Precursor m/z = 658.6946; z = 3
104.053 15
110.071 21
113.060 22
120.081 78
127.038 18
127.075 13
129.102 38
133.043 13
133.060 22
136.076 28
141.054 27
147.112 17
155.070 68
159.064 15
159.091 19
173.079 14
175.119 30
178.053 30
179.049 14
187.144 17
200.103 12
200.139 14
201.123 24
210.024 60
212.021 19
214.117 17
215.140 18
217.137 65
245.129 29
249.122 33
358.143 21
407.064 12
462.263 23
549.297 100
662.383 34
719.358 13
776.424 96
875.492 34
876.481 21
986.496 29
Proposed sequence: MIELKNEGAIVNISSISR, 0.90
Backbone bonds with an ion: 8 of 17 | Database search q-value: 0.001 | Observed mass: 1973.062 Da
Labelled peaks:
immonium M	104.053
y(1)	175.119
a(2)	217.137
b(2)	245.129
y(4)	462.263
y(5)	549.297
y(6)	662.383
y(7)	776.424
y(8)	875.492
b(9)	986.496

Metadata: The proteins had been digested by trypsin. These spectra were measured on Orbitrap Fusion. Fragments with a clear isotope pattern were recalculated as singly charged ions.